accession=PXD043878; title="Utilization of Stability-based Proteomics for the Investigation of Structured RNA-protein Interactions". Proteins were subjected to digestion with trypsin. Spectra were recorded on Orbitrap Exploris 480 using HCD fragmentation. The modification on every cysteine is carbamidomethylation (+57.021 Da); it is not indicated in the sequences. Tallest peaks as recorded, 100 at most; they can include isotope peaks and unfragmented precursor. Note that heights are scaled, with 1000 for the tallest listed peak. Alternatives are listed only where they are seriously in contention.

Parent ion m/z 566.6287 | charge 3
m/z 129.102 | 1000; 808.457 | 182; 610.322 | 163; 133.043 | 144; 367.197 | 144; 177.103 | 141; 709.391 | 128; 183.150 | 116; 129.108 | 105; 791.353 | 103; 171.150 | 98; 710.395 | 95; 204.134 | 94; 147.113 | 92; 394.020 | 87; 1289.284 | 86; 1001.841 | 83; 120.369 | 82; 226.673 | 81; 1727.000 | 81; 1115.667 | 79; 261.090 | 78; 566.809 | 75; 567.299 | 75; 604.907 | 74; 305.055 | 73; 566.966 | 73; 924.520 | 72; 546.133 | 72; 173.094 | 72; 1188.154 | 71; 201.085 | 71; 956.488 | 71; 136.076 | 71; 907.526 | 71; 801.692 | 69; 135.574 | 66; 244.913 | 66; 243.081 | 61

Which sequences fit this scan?
1) KVVGCSCVVVKDYGK (99%)

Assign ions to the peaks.
147.113 y1; 204.134 y2; 367.197 y3; 610.322 y5; 709.391 y6; 808.457 y7; 907.526 y8; 791.353 b7; 129.102 y1-H2O; 133.043 imm(C(cam)); 136.076 imm(Y); 710.395 y6 13C

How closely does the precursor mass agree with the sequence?
The error is +0.1 ppm relative to the theoretical m/z of 566.6286.

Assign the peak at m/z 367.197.
m/z 367.197 = y3; the last 3 residues (YGK), charge 1+.

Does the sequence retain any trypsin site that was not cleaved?
After K1 and K11; 2 in total.